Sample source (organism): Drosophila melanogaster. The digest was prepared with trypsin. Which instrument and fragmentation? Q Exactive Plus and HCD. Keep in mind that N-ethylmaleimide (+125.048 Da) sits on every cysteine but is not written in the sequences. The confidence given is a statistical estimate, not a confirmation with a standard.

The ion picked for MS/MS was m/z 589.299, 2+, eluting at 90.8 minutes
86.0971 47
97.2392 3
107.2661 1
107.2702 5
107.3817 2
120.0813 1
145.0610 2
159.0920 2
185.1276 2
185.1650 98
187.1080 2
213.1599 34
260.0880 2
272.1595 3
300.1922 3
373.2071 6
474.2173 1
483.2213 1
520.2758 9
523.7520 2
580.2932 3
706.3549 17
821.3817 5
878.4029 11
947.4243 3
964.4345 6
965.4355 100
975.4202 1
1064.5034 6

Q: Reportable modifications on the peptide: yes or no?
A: Yes, it is modified: a heavy SILAC label on R10.

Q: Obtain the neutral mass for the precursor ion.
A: 1176.583 Da, found by subtracting 1.00728 from the m/z and multiplying the difference by 2.

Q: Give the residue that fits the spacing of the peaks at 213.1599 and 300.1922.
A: Observed difference: 87.0323. Matching residue: serine (S). Residue mass: 87.0320.

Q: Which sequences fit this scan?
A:
1) LVSGDWFTSR[Label:13C(6)15N(4)], probability 99%

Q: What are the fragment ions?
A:
965.4355,y8
185.1650,a2
86.0971,Imm-L/I
213.1599,b2
706.3549,y5
878.4029,y7
520.2758,y4
373.2071,y3
1064.5034,y9
821.3817,y6
272.1595,y2
947.4243,y8-H2O
580.2932,prec-H2O^2+
300.1922,b3
159.0920,Imm-W
185.1276,y1
260.0880,SGD internal
187.1080,VS internal
523.7520,y9-H2O^2+
145.0610,SG internal
483.2213,y8^2+
120.0813,Imm-F
474.2173,y8-H2O^2+

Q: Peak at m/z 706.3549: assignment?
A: m/z 706.3549 is labelled y5, which refers to the last 5 residues (WFTSR), charge 1+.